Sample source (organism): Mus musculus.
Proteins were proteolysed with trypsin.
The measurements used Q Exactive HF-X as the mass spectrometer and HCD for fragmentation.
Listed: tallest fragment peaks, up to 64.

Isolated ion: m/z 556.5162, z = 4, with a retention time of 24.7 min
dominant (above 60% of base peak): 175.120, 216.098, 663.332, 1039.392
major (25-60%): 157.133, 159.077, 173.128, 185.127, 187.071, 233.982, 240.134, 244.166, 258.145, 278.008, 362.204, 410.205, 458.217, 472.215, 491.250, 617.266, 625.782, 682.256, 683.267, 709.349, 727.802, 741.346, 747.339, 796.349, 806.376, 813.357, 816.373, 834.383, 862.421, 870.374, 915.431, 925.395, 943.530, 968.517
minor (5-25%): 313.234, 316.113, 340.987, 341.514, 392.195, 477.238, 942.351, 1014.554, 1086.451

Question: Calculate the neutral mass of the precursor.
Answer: 2222.036 Da [(m/z − 1.00728) × 4].

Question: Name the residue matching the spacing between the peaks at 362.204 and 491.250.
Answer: The observed gap, 129.046, agrees with the residue mass of glutamate (E), 129.043.

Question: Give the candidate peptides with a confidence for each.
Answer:
  YPRSENSHDFKAQATESQK, probability 99%

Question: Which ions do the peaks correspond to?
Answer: y2-NH3 at 258.15, y3 at 362.20, y4 at 491.25, b10++ at 617.27, y6 at 663.33, b6 at 747.34, a7 at 806.38, b14++ at 816.37, b7 at 834.38, y8 at 862.42, b9 at 1086.45

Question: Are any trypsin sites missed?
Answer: Cleavage did not occur after R3 and K11; the total is 2.

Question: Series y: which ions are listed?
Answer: y3, y4, y6 and y8.